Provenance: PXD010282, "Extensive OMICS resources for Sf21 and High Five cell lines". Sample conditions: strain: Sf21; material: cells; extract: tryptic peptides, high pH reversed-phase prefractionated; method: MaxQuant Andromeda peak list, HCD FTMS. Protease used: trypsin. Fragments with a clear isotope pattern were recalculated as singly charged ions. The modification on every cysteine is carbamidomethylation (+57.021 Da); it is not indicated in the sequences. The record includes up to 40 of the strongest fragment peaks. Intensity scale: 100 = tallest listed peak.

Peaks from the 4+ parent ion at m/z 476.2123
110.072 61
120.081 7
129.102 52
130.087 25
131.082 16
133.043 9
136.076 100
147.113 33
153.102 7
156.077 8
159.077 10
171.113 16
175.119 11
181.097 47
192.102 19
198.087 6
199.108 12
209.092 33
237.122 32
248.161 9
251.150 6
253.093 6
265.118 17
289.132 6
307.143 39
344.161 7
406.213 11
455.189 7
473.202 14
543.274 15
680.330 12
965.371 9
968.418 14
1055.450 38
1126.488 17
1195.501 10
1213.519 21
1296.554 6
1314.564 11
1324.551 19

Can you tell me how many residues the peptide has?
16 residues in total.

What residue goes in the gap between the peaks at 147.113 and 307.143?
The gap amounts to 160.030; the matching residue is cysteine (C) with carbamidomethylation at residue mass 160.031.

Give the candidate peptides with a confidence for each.
EPYTPTSASCQHHVCK (very high, 99%)

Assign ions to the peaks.
147.113 y(1)
307.143 y(2)
406.213 y(3)
543.274 y(4)
680.330 y(5)
968.418 y(7)
1055.450 y(8)
1126.488 y(9)
1213.519 y(10)
1314.564 y(11)
129.102 y(1)-H2O
130.087 y(1)-NH3
289.132 y(2)-H2O
1195.501 y(10)-H2O
1296.554 y(11)-H2O
209.092 b(2)-H2O
473.202 b(4)-H2O
199.108 a(2)
131.082 internal SA-CO
159.077 internal SA
237.122 internal YT-CO
265.118 internal YT
110.072 immonium H
133.043 immonium C(cam)
136.076 immonium Y

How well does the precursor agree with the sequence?
Error +0.3 ppm vs. calculated m/z 476.2122.